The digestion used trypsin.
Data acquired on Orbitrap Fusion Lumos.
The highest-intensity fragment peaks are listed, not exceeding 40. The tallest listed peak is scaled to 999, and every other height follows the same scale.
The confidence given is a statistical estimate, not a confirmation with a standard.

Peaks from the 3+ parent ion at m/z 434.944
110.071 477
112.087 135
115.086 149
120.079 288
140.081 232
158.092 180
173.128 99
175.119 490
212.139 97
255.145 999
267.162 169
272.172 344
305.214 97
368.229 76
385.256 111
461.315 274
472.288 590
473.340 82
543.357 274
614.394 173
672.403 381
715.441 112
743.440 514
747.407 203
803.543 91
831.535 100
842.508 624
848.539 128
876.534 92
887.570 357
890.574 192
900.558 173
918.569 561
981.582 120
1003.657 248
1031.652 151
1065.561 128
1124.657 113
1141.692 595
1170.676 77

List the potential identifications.
[TMTpro]-VRATSVLPR 0.95

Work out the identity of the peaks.
175.119 y1
272.172 y2
385.256 y3
672.403 y6
743.440 y7
918.569 b6
1031.652 b7
158.092 y1-NH3
255.145 y2-NH3
368.229 y3-NH3
543.357 b2-NH3
614.394 b3-NH3
715.441 b4-NH3
900.558 b6-H2O
890.574 a6
1003.657 a7
112.087 imm R-NH3
305.214 tag ion

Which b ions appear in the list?
b6 and b7.

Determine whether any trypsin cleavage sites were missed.
Yes, 1: after R2.

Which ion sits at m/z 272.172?
The peak at m/z 272.172 comes from y2, that is, the last 2 residues (PR), charge 1+.